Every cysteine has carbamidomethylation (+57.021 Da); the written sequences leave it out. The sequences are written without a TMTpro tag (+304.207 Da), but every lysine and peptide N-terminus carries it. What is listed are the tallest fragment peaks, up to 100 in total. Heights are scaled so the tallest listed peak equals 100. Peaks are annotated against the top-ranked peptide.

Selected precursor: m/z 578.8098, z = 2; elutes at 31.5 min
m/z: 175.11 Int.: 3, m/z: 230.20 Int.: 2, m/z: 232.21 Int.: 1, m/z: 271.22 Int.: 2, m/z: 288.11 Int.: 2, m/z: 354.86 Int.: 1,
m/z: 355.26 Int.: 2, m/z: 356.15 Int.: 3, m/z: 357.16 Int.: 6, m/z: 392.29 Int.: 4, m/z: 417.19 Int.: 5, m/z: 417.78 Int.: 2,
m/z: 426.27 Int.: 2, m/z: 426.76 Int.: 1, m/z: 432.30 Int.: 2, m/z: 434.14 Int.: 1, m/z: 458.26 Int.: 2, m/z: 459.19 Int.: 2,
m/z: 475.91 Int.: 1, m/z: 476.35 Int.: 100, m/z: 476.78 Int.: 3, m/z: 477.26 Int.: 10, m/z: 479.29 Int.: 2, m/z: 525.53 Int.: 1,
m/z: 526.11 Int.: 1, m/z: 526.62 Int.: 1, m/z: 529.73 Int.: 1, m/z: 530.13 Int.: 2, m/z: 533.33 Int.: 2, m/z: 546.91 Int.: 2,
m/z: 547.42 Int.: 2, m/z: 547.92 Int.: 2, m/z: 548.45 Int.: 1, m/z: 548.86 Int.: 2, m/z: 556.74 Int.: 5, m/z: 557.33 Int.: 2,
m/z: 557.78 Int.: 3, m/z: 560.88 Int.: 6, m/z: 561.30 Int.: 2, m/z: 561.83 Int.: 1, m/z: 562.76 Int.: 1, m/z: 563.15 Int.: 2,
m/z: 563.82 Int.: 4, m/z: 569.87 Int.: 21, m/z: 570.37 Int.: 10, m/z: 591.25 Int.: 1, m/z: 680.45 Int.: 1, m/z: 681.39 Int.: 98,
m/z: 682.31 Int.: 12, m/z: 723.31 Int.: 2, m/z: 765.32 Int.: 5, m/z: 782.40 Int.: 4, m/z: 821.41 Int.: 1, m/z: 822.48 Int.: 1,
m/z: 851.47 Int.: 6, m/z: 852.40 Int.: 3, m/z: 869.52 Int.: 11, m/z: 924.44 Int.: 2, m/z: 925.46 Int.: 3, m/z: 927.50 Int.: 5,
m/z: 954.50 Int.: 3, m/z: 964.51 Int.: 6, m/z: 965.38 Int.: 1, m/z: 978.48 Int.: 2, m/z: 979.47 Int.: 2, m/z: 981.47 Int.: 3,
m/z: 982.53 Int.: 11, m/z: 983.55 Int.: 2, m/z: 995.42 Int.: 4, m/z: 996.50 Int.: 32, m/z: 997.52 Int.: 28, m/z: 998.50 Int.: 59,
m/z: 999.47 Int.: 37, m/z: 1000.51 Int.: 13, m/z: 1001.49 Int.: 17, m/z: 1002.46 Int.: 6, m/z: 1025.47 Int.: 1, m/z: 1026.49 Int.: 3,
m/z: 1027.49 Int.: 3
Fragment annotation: y1 +R (175.11) | y4 +TSI (476.35) | y7 +SSD (765.32) | b1 +S (392.29) | b4 +SSD (681.39) | b5 +T (782.40) | b6 +S (869.52) | b7 +I (982.53) | y4-H2O (458.26) | b6-H2O (851.47) | b7-H2O (964.51) | a7 (954.50) | precursor-H2O++ (569.87) | b4 M+1 (682.31) | b6-H2O M+1 (852.40) | b7-H2O M+1 (965.38) | b7 M+1 (983.55)
Proposed sequence: SSSDTSIR (confidence 99%)
Formula: C40[13C]7H82N12[15N]2O19; Monoisotopic mass: 1155.6056 Da; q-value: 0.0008; Protein match: Kinesin-like protein KIF14 (KIF14, Q15058); Position in protein: 1119-1126; Species: Homo sapiens; Order not shown by the fragments: S2-D4

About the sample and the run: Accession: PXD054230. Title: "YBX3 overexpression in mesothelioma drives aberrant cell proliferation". The sample under study is from Homo sapiens. Sample conditions: material: cultured cells; extract: OOPS interface (RNA-bound proteins); mixed conditions: mesothelioma patient-derived cell lines 7T, 8T, 13T and healthy primary control cells. Protein cleavage by trypsin. The measurements used Orbitrap Fusion Lumos as the mass spectrometer and CID for fragmentation. Fragment masses are of low resolution, good to about 0.5 m/z.